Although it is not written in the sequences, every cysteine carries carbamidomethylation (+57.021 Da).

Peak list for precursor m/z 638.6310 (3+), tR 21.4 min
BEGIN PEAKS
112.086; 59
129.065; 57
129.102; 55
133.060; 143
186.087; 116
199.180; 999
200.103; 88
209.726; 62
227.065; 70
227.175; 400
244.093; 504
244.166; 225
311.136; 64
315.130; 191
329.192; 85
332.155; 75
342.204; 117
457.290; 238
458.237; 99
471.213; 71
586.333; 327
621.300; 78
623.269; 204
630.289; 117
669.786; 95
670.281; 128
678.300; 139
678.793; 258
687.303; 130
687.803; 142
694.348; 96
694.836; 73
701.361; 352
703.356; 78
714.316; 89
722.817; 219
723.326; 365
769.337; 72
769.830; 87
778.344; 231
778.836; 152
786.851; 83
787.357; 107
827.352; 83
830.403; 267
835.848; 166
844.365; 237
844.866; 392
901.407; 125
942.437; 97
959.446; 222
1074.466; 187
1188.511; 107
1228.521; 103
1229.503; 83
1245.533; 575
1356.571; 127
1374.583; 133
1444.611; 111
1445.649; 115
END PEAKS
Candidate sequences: {"LLDQAQGNDEEDEGRPK": "very high"}
Modifications: none
Elemental formula: C77H124N24O33
Bonds covered: 13 of 16
Protein match: Myb family DNA-binding domain-containing protein (TGME49_275480, S8GDA5)
Residues: 103-119
Measured neutral mass: 1912.871 Da
Labelled peaks:
  112.086 R-NH3 immonium
  129.102 y1-H2O
  186.087 internal QG
  199.180 a2
  200.103 internal QA
  227.175 b2
  244.093 internal DQ
  244.166 y2
  315.130 internal DQA
  342.204 b3
  457.290 y4
  586.333 y5
  623.269 y11^2
  678.300 y12-H2O^2
  678.793 y12-NH3^2
  687.303 y12^2
  687.803 y12^2 isotope
  701.361 y6
  714.316 y13-NH3^2
  722.817 y13^2
  723.326 y13^2 isotope
  778.344 y14-NH3^2
  786.851 y14^2
  787.357 y14^2 isotope
  827.352 b15-NH3^2
  830.403 y7
  835.848 y15-NH3^2
  844.365 y15^2
  844.866 y15^2 isotope
  959.446 y8
  1074.466 y9
  1188.511 y10
  1228.521 y11-NH3
  1245.533 y11
  1356.571 y12-NH3

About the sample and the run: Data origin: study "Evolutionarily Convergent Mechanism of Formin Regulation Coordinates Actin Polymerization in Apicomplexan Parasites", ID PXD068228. Organism: Toxoplasma gondii ME49. Sample details: strain: ME49; extract: in-gel tryptic digest. Proteolysis: trypsin. The instrument used was Orbitrap Eclipse.